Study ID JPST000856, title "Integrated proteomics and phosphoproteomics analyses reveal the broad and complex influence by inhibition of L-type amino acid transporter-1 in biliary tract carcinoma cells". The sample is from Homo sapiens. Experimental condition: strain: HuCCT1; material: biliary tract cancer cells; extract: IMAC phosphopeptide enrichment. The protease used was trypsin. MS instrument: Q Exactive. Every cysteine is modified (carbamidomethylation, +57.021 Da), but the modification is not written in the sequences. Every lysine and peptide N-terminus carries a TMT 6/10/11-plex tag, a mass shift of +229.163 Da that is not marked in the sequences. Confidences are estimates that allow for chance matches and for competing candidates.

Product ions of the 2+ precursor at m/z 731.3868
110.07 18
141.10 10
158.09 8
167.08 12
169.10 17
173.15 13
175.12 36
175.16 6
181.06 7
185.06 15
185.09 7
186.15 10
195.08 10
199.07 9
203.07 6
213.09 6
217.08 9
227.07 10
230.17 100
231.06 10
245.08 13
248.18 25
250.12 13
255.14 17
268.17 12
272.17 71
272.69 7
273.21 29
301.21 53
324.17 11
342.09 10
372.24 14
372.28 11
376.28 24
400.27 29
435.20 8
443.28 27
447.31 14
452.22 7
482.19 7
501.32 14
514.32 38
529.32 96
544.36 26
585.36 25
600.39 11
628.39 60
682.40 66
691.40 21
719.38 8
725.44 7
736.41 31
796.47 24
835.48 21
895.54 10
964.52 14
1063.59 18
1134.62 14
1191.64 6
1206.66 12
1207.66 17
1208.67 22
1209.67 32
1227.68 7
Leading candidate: AVEVPAVQS[Phospho]PR
Posterior probability: 99%
Modified residues: phosphorylation on S9; Theoretical neutral mass: 1460.7591 Da; Matched intensity: 58%; Bonds covered: 9 of 10; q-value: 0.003; Source protein: Sororin (CDCA5, Q96FF9); Species: Homo sapiens; Measured neutral mass: 1460.759 Da; Residues the ladder does not order: Q8-S9
Explained peaks: 141.10: internal PA-28, 158.09: y1-17, 169.10: internal PA, 175.12: y1, 230.17: cleaved tag, 255.14: y2-17, 268.17: internal VPA, 272.17: y2, 273.21: a1, 301.21: b1, 372.28: a2, 400.27: b2, 501.32: a3, 529.32: b3, 600.39: a4, 628.39: b4, 682.40: precursor-98(2+), 725.44: b5, 736.41: y7-98, 796.47: b6, 835.48: y8-98, 895.54: b7, 964.52: y9-98, 1063.59: y10-98